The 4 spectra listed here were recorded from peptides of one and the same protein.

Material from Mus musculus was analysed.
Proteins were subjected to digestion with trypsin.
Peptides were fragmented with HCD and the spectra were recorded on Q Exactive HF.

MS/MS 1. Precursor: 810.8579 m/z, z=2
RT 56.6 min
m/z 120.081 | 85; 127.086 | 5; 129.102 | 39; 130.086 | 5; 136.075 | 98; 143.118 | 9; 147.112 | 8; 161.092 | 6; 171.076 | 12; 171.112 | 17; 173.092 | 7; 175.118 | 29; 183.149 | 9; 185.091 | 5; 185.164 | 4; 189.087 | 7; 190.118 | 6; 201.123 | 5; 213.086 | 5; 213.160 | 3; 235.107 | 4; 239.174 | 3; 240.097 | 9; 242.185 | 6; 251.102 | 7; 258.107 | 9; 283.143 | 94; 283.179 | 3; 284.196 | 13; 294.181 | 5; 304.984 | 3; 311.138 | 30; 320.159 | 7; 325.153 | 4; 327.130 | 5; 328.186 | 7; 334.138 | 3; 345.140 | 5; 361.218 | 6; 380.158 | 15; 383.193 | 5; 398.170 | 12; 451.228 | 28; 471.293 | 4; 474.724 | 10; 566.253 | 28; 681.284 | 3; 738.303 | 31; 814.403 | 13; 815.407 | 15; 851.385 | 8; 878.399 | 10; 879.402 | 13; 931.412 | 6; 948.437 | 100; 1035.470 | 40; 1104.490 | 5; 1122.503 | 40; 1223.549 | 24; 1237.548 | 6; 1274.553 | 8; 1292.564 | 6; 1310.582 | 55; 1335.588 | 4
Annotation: {"imm(F)": 120.08, "imm(Y)": 136.08, "internal IG-28": 143.12, "internal ST-28": 161.09, "internal ST-18": 171.08, "internal IG": 171.11, "y1": 175.12, "internal SP": 185.09, "internal ST": 189.09, "internal YS": 251.10, "a2": 283.14, "b2": 311.14, "b3-18": 380.16, "internal PIGD": 383.19, "b3": 398.17, "y3": 451.23, "y8^2+": 474.72, "y4": 566.25, "y5": 681.28, "y6": 738.30, "y7": 851.39, "y8-17": 931.41, "y8": 948.44, "y9": 1035.47, "y10-18": 1104.49, "y10": 1122.50, "y11": 1223.55, "y12-18": 1292.56, "y12": 1310.58}
Suggested sequence: FYSTSSPIGDDFER
Conf.: confident

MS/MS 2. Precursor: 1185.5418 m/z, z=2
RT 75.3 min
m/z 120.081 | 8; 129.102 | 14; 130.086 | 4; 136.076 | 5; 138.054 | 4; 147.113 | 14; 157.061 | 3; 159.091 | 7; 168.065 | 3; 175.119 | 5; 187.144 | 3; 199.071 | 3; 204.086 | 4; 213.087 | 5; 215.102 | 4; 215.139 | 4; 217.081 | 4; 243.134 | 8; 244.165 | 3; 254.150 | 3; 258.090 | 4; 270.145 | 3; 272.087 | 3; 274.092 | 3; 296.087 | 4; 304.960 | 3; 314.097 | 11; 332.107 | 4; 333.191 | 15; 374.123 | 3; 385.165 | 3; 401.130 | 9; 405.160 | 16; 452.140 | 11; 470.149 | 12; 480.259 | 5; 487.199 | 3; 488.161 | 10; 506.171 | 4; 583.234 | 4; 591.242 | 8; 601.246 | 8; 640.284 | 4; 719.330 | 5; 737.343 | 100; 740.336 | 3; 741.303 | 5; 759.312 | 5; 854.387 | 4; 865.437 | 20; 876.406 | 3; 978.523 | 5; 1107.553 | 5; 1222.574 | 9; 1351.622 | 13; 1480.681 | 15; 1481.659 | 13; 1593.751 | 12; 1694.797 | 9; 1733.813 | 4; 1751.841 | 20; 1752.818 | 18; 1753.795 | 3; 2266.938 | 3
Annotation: {"imm(F)": 120.08, "y1-18": 129.10, "y1-17": 130.09, "y1": 147.11, "imm(W)": 159.09, "internal TL-28": 187.14, "b2-18": 199.07, "internal TL": 215.14, "b2": 217.08, "internal LE": 243.13, "internal PC(cam)": 258.09, "b3-18": 314.10, "b3": 332.11, "y2": 333.19, "b4-18": 401.13, "internal PC(cam)F": 405.16, "y3": 480.26, "internal LEED": 487.20, "b5-18": 488.16, "b5": 506.17, "b6-18": 601.25, "y4": 640.28, "y5": 737.34, "b8-18": 759.31, "y6": 865.44, "y14^2+": 876.41, "y7": 978.52, "y8": 1107.55, "y9": 1222.57, "y10": 1351.62, "y11": 1480.68, "y12": 1593.75, "y13": 1694.80, "y14-18": 1733.81, "y14": 1751.84}
Suggested sequence: ESDSSLGTLEEDELKPC(cam)FWK
Conf.: confident

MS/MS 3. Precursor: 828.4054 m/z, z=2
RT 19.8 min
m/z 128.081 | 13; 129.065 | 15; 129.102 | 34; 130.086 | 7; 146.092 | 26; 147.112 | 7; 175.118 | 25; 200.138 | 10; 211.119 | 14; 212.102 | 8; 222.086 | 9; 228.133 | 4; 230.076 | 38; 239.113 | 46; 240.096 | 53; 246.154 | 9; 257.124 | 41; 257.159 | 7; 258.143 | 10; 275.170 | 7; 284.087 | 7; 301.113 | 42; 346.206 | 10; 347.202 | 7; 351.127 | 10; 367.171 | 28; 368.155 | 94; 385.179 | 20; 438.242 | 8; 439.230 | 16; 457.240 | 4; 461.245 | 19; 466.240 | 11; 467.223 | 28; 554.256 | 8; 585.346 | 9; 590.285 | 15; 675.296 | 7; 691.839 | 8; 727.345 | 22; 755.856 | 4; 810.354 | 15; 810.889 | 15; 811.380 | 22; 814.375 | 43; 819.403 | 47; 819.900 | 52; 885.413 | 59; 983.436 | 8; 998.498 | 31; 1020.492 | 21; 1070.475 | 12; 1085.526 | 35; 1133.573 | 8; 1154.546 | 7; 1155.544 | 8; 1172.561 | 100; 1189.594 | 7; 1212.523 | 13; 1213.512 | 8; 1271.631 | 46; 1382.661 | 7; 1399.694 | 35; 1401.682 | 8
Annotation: {"y1": 175.12, "internal QV-28": 200.14, "internal QV": 228.13, "b2-18": 239.11, "b2-17": 240.10, "y2": 246.15, "b2": 257.12, "y3": 347.20, "b3-18": 367.17, "b3-17": 368.16, "b3": 385.18, "y4": 461.25, "b4-18": 466.24, "b4-17": 467.22, "b5-17": 554.26, "y5": 590.29, "y13-17^2+": 691.84, "y6": 727.35, "y14-17^2+": 755.86, "y7": 814.38, "prec-18^2+": 819.40, "prec-17^2+": 819.90, "y8": 885.41, "y9": 998.50, "y10": 1085.53, "y11-18": 1154.55, "y11-17": 1155.54, "y11": 1172.56, "y12": 1271.63, "y13-17": 1382.66, "y13": 1399.69}
Suggested sequence: QQQVSSLASHENTAR
Conf.: confident

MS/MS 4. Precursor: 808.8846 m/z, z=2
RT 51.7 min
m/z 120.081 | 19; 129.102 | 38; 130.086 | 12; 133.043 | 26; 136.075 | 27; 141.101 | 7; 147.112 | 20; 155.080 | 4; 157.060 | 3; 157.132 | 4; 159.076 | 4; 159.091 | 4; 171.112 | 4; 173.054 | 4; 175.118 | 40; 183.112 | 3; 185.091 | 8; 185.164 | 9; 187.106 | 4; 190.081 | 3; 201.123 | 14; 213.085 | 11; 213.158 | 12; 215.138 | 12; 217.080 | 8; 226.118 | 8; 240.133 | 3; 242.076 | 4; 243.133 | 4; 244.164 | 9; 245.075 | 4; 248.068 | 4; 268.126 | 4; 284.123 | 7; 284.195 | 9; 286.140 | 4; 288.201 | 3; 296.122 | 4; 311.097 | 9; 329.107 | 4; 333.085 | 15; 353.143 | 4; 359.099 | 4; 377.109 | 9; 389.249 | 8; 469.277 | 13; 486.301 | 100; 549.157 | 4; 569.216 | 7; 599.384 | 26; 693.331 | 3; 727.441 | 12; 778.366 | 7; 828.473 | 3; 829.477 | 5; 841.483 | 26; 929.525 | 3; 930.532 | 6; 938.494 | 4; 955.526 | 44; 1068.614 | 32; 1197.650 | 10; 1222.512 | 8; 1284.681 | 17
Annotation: {"imm(C(cam))": 133.04, "b2": 173.05, "y1": 175.12, "internal TL": 215.14, "internal SE": 217.08, "internal EL": 243.13, "internal C(cam)S": 248.07, "y2": 288.20, "b3": 333.09, "internal C(cam)SE-18": 359.10, "internal C(cam)SE": 377.11, "y3": 389.25, "y4-17": 469.28, "y4": 486.30, "b5": 549.16, "y5": 599.38, "y6": 727.44, "y7": 841.48, "y8-17": 938.49, "y8": 955.53, "y9": 1068.61, "y10": 1197.65, "y11": 1284.68}
Suggested sequence: GDC(cam)SELNNQLPTLR
Conf.: confident

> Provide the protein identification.
Inactive serine/threonine-protein kinase TEX14 (Tex14, Q7M6U3).

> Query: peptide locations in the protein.
GDCSELNNQLPTLR (858-871), FYSTSSPIGDDFER (1055-1068), QQQVSSLASHENTAR (1301-1315), ESDSSLGTLEEDELKPCFWK (1411-1430).

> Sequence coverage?
covered=63; length=1450 residues; coverage=4%